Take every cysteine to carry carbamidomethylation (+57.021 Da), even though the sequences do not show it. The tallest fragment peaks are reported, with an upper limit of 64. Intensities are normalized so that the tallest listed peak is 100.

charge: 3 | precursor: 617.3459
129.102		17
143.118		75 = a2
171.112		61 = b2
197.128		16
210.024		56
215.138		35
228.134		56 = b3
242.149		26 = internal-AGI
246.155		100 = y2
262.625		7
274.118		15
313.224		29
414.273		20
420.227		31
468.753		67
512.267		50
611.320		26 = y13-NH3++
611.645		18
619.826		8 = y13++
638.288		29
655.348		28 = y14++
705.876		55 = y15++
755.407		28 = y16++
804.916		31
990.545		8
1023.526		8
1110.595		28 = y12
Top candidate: VAGIVTAQGGATAHSAIVAR, fairly high, 90%
Modified residues: none
Formula: C79H136N26O25
Calculated mass: 1849.0170 Da
Matched intensity: 53%
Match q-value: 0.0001
Organism: Pseudomonas putida
Neutral mass: 1849.016 Da
Order not shown by the fragments: V1-A2, G9-V18, A19-R20

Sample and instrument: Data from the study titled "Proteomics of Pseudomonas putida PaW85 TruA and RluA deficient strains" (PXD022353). Sampled organism(s): Pseudomonas putida KT2440. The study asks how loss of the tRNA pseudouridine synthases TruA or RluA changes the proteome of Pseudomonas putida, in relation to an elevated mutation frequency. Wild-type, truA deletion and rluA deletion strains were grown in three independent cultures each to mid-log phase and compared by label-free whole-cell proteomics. Protease used: trypsin. The experiment used LTQ Orbitrap XL as its mass spectrometer.